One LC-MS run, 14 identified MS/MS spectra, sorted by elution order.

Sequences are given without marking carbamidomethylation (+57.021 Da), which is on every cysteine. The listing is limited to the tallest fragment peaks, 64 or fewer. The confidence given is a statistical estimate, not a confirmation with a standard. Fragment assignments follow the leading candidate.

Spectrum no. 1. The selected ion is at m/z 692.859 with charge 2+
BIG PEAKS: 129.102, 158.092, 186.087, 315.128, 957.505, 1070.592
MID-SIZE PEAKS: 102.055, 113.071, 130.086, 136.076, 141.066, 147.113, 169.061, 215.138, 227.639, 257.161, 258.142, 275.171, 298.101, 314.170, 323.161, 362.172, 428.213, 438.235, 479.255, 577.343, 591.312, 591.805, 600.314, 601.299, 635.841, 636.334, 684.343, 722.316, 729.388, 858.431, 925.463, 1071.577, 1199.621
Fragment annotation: {"y(1)": 147.113, "y(2)": 275.171, "y(3)": 438.235, "y(4)": 601.299, "y(5)": 729.388, "y(6)": 858.431, "y(7)": 957.505, "y(7)²⁺": 479.255, "y(8)": 1070.592, "y(9)": 1199.621, "y(9)²⁺": 600.314, "y(10)²⁺": 635.841, "b(2)": 186.087, "b(3)": 315.128, "b(4)": 428.213, "y(1)-H2O": 129.102, "y(1)-NH3": 130.086, "y(2)-H2O": 257.161, "y(2)-NH3": 258.142, "y(9)-H2O²⁺": 591.312, "y(9)-NH3²⁺": 591.805, "b(2)-NH3": 169.061, "b(3)-NH3": 298.101, "a(2)": 158.092, "precursor-NH3²⁺": 684.343, "internal-AEI": 314.170, "imm. E": 102.055, "imm. Y": 136.076}
Match: NAEIVEKYYQK (near certain)

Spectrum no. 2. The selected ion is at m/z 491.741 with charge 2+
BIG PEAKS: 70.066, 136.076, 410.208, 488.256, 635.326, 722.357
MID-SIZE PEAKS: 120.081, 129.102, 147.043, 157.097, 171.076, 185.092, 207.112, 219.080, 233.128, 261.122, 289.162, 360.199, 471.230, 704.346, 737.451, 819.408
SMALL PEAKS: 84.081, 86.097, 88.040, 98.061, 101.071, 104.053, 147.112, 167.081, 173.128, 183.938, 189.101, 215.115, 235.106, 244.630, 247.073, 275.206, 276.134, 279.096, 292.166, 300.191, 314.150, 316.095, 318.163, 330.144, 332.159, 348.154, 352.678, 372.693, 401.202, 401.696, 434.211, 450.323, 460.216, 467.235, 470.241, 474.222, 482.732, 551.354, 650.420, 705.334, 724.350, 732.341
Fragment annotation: {"y(3)": 289.162, "y(4)": 360.199, "y(5)": 488.256, "y(5)²⁺": 244.630, "y(6)": 635.326, "y(6)²⁺": 318.163, "y(7)": 722.357, "y(8)": 819.408, "y(8)²⁺": 410.208, "b(2)": 261.122, "b(3)": 348.154, "y(2)-NH3": 215.115, "y(5)-NH3": 471.230, "y(7)-H2O": 704.346, "y(7)-NH3": 705.334, "y(7)-H2O²⁺": 352.678, "y(8)-H2O²⁺": 401.202, "y(8)-NH3²⁺": 401.696, "b(3)-H2O": 330.144, "a(2)": 233.128, "precursor-H2O²⁺": 482.732, "internal-PS-CO": 157.097, "internal-PS-H2O": 167.081, "internal-PS": 185.092, "internal-SF-CO": 207.112, "internal-SF": 235.106, "internal-FQ": 276.134, "internal-PSF-H2O": 314.150, "internal-PSF": 332.159, "internal-PSFQ": 460.216, "imm. P": 70.066, "imm. Q": 101.071, "imm. F": 120.081, "imm. Y": 136.076}
Match: YPSFQAGRG (near certain)

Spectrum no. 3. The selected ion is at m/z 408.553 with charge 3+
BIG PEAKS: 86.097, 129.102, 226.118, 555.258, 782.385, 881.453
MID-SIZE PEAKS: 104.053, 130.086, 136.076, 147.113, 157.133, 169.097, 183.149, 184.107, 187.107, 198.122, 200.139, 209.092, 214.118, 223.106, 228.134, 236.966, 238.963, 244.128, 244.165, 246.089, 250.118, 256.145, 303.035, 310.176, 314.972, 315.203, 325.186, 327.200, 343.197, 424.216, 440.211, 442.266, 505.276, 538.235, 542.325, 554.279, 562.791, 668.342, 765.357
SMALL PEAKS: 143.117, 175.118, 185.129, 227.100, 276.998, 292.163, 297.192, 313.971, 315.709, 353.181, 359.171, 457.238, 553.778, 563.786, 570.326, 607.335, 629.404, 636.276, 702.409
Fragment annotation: {"y(1)": 147.113, "y(2)": 310.176, "y(3)": 424.216, "y(4)": 555.258, "y(5)": 668.342, "y(6)": 782.385, "y(7)": 881.453, "y(8)²⁺": 505.276, "y(9)²⁺": 562.791, "b(3)": 343.197, "b(4)": 442.266, "y(1)-H2O": 129.102, "y(1)-NH3": 130.086, "y(2)-H2O": 292.163, "y(4)-NH3": 538.235, "y(6)-NH3": 765.357, "y(9)-NH3²⁺": 554.279, "b(3)-H2O": 325.186, "a(2)": 187.107, "a(3)": 315.203, "internal-NI-CO": 200.139, "internal-VN": 214.118, "internal-NI": 228.134, "internal-DK": 244.128, "internal-MN": 246.089, "internal-VNI": 327.200, "internal-NIM": 359.171, "internal-DKVN": 457.238, "imm. L/I": 86.097, "imm. M": 104.053, "imm. Y": 136.076}
Match: VDKVNIMNYK (near certain)

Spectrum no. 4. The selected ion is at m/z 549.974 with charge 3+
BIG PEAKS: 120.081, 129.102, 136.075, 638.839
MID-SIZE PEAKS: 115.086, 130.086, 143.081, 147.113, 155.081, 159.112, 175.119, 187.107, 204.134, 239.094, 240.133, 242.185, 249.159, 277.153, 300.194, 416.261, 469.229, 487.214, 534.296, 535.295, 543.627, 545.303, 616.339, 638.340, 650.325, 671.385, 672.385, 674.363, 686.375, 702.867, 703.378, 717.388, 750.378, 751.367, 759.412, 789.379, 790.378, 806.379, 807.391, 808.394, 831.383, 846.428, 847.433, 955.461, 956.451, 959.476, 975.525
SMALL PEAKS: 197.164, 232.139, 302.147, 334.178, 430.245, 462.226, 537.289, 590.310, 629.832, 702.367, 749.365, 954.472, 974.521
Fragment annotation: {"y(1)": 147.113, "y(7)": 831.383, "y(8)": 959.476, "y(12)²⁺": 686.375, "b(2)": 277.153, "y(1)-H2O": 129.102, "y(1)-NH3": 130.086, "a(2)": 249.159, "imm. Y": 136.075}
Match: LYSVIIKPSEENQK (very likely)
Another precursor seems to contribute: KLGAPGFKETAEALGR/3 at m/z 548.97, with y(1) 175.119, y(2) 232.139, b(2) 242.185, y(4) 416.261, y(5) 545.303, y(6) 616.339, b(7) 671.385, y(7) 717.388, y(8) 846.428, y(9) 974.521

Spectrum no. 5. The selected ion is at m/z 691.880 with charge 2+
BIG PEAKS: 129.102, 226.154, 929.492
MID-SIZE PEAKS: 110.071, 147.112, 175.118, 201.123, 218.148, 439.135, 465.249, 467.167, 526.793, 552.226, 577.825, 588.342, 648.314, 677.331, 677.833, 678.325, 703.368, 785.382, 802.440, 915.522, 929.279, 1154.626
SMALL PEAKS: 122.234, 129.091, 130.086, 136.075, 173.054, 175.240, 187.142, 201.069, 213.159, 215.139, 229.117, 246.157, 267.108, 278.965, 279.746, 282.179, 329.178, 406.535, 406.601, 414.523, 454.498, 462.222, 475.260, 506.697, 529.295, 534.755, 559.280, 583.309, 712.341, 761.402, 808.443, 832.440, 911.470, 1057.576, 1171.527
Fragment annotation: {"y(1)": 147.112, "y(2)": 218.148, "y(4)": 462.222, "y(6)": 648.314, "y(7)": 761.402, "y(8)": 832.440, "y(9)": 929.492, "y(9)²⁺": 465.249, "y(10)": 1057.576, "y(10)²⁺": 529.295, "y(11)": 1154.626, "y(11)²⁺": 577.825, "b(2)": 229.117, "b(11)²⁺": 583.309, "y(1)-H2O": 129.102, "y(1)-NH3": 130.086, "y(3)-H2O": 329.178, "y(9)-H2O": 911.470, "a(2)": 201.123, "internal-PAL": 282.179}
Match: DIPKPALSVDEAK (near certain)

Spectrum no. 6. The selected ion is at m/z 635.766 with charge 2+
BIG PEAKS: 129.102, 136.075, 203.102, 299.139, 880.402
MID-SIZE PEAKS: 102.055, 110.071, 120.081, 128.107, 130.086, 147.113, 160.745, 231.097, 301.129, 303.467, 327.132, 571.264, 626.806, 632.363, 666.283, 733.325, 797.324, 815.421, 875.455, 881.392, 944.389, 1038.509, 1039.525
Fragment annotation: {"y(5)": 666.283, "y(6)": 797.324, "y(7)": 944.389, "b(2)": 327.132, "y(6)-CH4SO": 733.325, "y(7)-CH4SO": 880.402, "a(2)": 299.139, "imm. E": 102.055, "imm. F": 120.081, "imm. Y": 136.075}
Match: YYFMEM[Oxidation]NTR (very likely)

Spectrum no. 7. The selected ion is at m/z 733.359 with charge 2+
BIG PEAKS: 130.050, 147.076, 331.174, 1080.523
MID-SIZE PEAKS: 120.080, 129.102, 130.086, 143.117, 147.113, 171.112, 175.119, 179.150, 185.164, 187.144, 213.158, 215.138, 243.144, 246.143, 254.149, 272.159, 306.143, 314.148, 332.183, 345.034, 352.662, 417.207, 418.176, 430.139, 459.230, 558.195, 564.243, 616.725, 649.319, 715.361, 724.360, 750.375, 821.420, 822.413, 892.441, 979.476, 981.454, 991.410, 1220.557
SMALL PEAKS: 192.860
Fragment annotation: {"y(1)": 147.076, "y(2)": 246.143, "y(5)": 417.207, "y(6)": 564.243, "b(2)": 213.158, "b(12)": 1220.557, "y(1)-NH3": 130.050, "a(2)": 185.164, "precursor-H2O²⁺": 724.360, "internal-SFA": 306.143, "imm. F": 120.080}
Match: LVSFAQQQM[Oxidation]GGGVQ (very likely)

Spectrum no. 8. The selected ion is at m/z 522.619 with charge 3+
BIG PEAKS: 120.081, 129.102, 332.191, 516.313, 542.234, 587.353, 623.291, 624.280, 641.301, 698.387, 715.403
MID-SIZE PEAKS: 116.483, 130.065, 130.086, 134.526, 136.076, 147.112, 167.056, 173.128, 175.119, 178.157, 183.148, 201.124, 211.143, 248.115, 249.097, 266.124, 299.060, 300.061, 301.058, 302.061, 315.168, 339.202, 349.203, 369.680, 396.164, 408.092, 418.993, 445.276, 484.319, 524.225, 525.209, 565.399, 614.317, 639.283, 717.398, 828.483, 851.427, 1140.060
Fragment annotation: {"y(1)": 147.112, "y(3)": 332.191, "y(4)": 445.276, "y(5)": 516.313, "y(6)": 587.353, "y(7)": 715.403, "y(8)": 828.483, "b(2)": 266.124, "b(4)": 542.234, "b(5)": 641.301, "b(6)²⁺": 369.680, "b(7)": 851.427, "y(1)-H2O": 129.102, "y(1)-NH3": 130.086, "y(3)-NH3": 315.168, "y(7)-NH3": 698.387, "b(2)-H2O": 248.115, "b(2)-NH3": 249.097, "b(3)-NH3": 396.164, "b(4)-H2O": 524.225, "b(4)-NH3": 525.209, "b(5)-H2O": 623.291, "b(5)-NH3": 624.280, "internal-PI-CO": 183.148, "internal-PI": 211.143, "internal-PIQ": 339.202, "imm. F": 120.081}
Match: QHFEVPIQAAIGQK (near certain)

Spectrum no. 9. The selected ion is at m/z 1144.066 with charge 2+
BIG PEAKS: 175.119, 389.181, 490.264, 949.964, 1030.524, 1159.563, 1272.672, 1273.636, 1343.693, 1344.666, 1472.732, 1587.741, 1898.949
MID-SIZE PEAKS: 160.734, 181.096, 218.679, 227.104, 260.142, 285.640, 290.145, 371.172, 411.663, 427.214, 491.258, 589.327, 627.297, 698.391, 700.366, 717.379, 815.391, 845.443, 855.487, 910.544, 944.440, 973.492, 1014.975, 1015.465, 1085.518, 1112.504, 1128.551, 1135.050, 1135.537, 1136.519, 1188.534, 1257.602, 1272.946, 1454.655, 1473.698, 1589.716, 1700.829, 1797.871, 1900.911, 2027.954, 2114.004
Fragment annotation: {"y(1)": 175.119, "y(2)": 290.145, "y(4)": 490.264, "y(5)": 589.327, "y(6)": 717.379, "y(7)": 845.443, "y(8)": 973.492, "y(9)": 1030.524, "y(10)": 1159.563, "y(11)": 1272.672, "y(12)": 1343.693, "y(13)": 1472.732, "y(14)": 1587.741, "y(15)": 1700.829, "y(18)": 2027.954, "b(2)": 260.142, "b(3)": 389.181, "b(6)": 700.366, "b(7)": 815.391, "b(8)": 944.440, "b(9)": 1015.465, "b(10)": 1128.551, "b(11)": 1257.602, "b(16)": 1797.871, "b(17)": 1898.949, "b(17)²⁺": 949.964, "b(3)-H2O": 371.172, "precursor-H2O²⁺": 1135.050, "precursor-NH3²⁺": 1135.537, "internal-PTLD": 427.214, "internal-PTLDEA": 627.297}
Match: MKEPTLDEAIEGQQQVTVDR (near certain)

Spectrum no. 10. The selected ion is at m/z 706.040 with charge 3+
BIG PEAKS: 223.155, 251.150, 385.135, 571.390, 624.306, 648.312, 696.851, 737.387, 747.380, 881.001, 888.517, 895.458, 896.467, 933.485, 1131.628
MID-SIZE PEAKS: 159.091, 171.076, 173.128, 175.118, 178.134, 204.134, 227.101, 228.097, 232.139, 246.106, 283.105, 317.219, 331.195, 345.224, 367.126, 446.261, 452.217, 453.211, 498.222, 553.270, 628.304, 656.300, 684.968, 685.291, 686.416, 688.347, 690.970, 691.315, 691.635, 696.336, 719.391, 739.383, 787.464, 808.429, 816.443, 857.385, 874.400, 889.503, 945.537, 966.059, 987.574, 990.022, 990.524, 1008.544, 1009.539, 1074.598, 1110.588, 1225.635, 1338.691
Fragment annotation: {"y(1)": 175.118, "y(2)": 232.139, "y(3)": 345.224, "y(5)": 571.390, "y(6)": 686.416, "y(7)": 787.464, "y(8)": 888.517, "y(9)": 987.574, "y(10)": 1074.598, "y(11)": 1131.628, "y(17)²⁺": 933.485, "y(18)²⁺": 990.022, "b(2)": 251.150, "b(5)": 628.304, "b(7)": 857.385, "a(2)": 223.155, "y(18)²⁺+i": 990.524}
Match: HITFENDKGSVTTDLLIGR (near certain)
Another precursor seems to contribute: QGDTLSAIASQYR/2 at m/z 705.35, with y(4) 553.270, y(5) 624.306, y(6) 737.387, y(7) 808.429, y(8) 895.458, y(9) 1008.544

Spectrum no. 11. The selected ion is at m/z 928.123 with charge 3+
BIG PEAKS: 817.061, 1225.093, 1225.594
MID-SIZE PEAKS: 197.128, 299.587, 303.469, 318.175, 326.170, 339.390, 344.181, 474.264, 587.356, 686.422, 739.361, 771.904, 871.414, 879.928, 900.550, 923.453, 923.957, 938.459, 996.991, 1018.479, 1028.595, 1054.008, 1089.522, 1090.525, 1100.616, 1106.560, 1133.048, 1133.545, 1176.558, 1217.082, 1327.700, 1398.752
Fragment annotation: {"y(13)²⁺": 771.904, "y(15)²⁺": 879.928, "y(16)²⁺": 923.453, "y(17)²⁺": 996.991, "y(18)²⁺": 1054.008, "y(19)²⁺": 1089.522, "y(20)²⁺": 1133.048, "y(21)²⁺": 1176.558, "y(22)²⁺": 1225.093, "y(22)³⁺": 817.061, "b(18)²⁺": 938.459, "b(21)²⁺": 1133.545, "y(8)-NH3": 1018.479, "y(15)-NH3²⁺": 871.414, "y(16)²⁺+i": 923.957, "y(22)²⁺+i": 1225.594}
Match: GIYPSSANFSTDLHSLGQYVQEGRR (very likely)
Another precursor seems to contribute: ITEIANNAGATIVIGVGGGK/2 at m/z 928.02, with y(4) 318.175, b(3) 344.181, y(6) 474.264, y(10) 900.550, y(16) 1398.752

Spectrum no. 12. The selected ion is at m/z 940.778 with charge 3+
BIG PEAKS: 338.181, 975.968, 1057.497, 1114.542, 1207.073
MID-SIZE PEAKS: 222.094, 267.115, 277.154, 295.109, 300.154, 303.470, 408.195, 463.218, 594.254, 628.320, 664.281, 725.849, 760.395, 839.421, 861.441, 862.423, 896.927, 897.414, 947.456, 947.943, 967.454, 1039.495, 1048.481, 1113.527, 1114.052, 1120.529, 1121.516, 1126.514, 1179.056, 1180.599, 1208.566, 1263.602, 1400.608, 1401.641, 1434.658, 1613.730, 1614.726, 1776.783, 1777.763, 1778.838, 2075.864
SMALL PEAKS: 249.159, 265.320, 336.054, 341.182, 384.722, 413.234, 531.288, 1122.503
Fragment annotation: {"y(2)": 338.181, "y(13)²⁺": 725.849, "y(15)²⁺": 839.421, "y(16)²⁺": 896.927, "y(17)²⁺": 947.456, "y(18)²⁺": 975.968, "y(19)²⁺": 1057.497, "y(20)²⁺": 1114.052, "y(22)²⁺": 1207.073, "y(23)²⁺": 1263.602, "b(2)": 295.109, "b(3)": 408.195, "b(5)": 594.254, "y(7)-H2O": 862.423, "y(18)-NH3²⁺": 967.454, "y(19)-H2O²⁺": 1048.481, "a(2)": 267.115, "internal-YL-CO": 249.159, "internal-YL": 277.154, "internal-LGE": 300.154, "internal-YLGE": 463.218}
Match: MYLGEIYGTDNIPAYAAPARAEDYR (very likely)

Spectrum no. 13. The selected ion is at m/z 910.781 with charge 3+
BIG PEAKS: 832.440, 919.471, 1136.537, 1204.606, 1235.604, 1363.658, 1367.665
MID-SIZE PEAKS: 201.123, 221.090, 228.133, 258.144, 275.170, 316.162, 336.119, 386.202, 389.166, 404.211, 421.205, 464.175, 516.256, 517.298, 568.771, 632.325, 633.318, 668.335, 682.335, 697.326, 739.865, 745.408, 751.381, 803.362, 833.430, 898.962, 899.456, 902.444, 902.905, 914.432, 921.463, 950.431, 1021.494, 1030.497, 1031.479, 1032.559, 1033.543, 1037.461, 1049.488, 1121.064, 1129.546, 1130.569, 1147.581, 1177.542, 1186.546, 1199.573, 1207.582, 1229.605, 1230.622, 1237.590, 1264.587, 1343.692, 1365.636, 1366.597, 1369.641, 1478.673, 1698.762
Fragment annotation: {"y(2)": 275.170, "y(3)": 404.211, "y(4)": 517.298, "y(5)": 632.325, "y(6)": 745.408, "y(7)": 832.440, "y(8)": 919.471, "y(9)": 1032.559, "y(10)": 1147.581, "y(11)": 1204.606, "y(12)": 1367.665, "b(6)": 697.326, "b(10)": 1136.537, "b(10)²⁺": 568.771, "b(11)": 1235.604, "b(12)": 1363.658, "b(12)²⁺": 682.335, "b(15)": 1698.762, "y(2)-NH3": 258.144, "y(3)-H2O": 386.202, "y(8)-NH3": 902.444, "y(10)-NH3": 1130.569, "b(3)-H2O": 316.162, "internal-IS": 201.123, "internal-YG": 221.090, "internal-NL": 228.133, "internal-YGD": 336.119, "internal-QYGD": 464.175}
Match: VSFPEHPNLDVQYGDISSIDLEQK (near certain)

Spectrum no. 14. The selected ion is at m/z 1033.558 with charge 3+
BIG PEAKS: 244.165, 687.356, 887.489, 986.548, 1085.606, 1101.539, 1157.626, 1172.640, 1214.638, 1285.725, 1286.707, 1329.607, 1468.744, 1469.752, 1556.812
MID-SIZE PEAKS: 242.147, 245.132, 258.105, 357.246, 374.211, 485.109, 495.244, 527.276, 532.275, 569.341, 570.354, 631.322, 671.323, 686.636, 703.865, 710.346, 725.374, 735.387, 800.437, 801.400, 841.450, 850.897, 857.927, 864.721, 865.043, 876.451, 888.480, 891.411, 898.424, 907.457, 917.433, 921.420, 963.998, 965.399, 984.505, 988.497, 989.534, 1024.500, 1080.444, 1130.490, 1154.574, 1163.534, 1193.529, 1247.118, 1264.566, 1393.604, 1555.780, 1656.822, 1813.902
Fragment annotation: {"y(2)": 244.165, "y(3)": 357.246, "y(6)": 687.356, "y(7)": 800.437, "y(8)": 887.489, "y(9)": 986.548, "y(10)": 1085.606, "y(11)": 1172.640, "y(12)": 1285.725, "b(5)": 569.341, "b(8)": 841.450, "b(9)": 988.497, "b(11)": 1214.638, "b(17)²⁺": 857.927, "b(18)": 1813.902, "b(18)²⁺": 907.457, "b(19)²⁺": 963.998, "internal-LAG": 242.147, "internal-AGE": 258.105, "internal-M[Oxidation]IL": 374.211}
Match: LRGELSQGM[Oxidation]ILAGEADGVLSVVSIDQSLPK (very likely)

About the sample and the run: The sample was sourced from Bacillus atrophaeus ATCC 9372. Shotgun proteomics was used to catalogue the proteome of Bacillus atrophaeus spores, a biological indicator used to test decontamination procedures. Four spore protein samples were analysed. Sample conditions: strain: ATCC 9372; material: spores; extract: SDS-PAGE single band, trypsin digest. Proteins were subjected to digestion with trypsin. Note that the instrument was Q Exactive HF.